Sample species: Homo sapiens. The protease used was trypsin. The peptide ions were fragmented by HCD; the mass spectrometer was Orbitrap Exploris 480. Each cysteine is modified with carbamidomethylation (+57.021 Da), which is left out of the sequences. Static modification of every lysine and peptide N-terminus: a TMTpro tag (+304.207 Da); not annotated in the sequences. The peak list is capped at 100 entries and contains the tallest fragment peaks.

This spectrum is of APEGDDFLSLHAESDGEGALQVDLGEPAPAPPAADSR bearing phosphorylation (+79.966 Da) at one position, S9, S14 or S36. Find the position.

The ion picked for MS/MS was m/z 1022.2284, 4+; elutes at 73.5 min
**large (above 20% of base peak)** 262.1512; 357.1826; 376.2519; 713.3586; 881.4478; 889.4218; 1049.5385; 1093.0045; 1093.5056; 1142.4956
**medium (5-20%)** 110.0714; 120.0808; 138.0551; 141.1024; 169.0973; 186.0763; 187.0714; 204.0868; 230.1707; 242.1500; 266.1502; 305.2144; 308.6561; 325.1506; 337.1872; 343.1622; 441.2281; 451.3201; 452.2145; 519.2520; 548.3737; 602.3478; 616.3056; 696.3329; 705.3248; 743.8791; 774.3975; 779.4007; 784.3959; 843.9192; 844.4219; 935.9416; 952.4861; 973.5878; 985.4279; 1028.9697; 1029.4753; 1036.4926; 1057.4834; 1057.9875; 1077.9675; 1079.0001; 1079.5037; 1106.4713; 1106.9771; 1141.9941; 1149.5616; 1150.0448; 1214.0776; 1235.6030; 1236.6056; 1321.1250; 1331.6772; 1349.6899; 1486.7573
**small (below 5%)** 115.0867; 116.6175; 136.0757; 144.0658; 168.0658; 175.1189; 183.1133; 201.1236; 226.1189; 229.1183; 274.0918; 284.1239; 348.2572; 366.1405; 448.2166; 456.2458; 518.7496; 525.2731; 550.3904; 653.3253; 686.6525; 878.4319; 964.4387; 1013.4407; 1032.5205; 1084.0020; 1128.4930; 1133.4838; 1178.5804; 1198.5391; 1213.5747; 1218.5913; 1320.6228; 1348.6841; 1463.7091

Agreement with b11++ at 743.8791, b9+ at 1236.6056 and b10+ at 1349.6899 is found for S14 but not for S9. The evidence from y7++ at 357.1826, y9+ at 881.4478 and y11+ at 1049.5385 fits S14 and not S36. Site = S14; peptide = APEGDDFLSLHAES[+79.9663]DGEGALQVDLGEPAPAPPAADSR.

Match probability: 0.99
What each peak is: 110.0714 (H immonium); 120.0808 (F immonium); 141.1024 (int. PA-CO); 169.0973 (int. PA); 175.1189 (y1+); 183.1133 (int. LS-H2O); 187.0714 (int. EG); 201.1236 (int. LS); 229.1183 (int. DL); 242.1500 (int. LQ); 262.1512 (y2+); 266.1502 (int. PAP); 284.1239 (int. PEG); 305.2144 (whole tag); 308.6561 (y6++); 337.1872 (int. PAPA); 343.1622 (int. QVD); 348.2572 (a1+); 357.1826 (y7++); 376.2519 (b1+); 441.2281 (y9++); 448.2166 (y4+); 452.2145 (int. PPAAD); 456.2458 (int. LQVD); 519.2520 (y5+); 525.2731 (y11++); 602.3478 (b3+); 616.3056 (y6+); 696.3329 (y7-NH3+); 713.3586 (y7+); 743.8791 (b11++); 774.3975 (b5+); 779.4007 (b12++); 784.3959 (y8+); 843.9192 (b13++); 844.4219 (b13++ isotope); 878.4319 (b14-H3PO4++); 881.4478 (y9+); 889.4218 (b6+); 935.9416 (b15-H3PO4++); 952.4861 (y10+); 1013.4407 (b16++); 1028.9697 (b17-H3PO4++); 1029.4753 (b17-H3PO4++ isotope); 1032.5205 (y11-NH3+); 1036.4926 (b7+); 1049.5385 (y11+); 1057.4834 (b18-H3PO4++); 1057.9875 (b18-H3PO4++ isotope); 1077.9675 (b17++); 1093.0045 (b19-H3PO4++); 1093.5056 (b19-H3PO4++ isotope); 1106.4713 (b18++); 1106.9771 (b18++ isotope); 1141.9941 (b19++); 1142.4956 (b19++ isotope); 1178.5804 (y12+); 1198.5391 (b20++); 1213.5747 (b21-H3PO4++); 1218.5913 (b9-H2O+); 1235.6030 (y13+); 1236.6056 (b9+); 1320.6228 (b23-H3PO4++); 1321.1250 (b23-H3PO4++ isotope); 1331.6772 (b10-H2O+); 1348.6841 (y14+); 1349.6899 (b10+); 1463.7091 (y15+); 1486.7573 (b11+)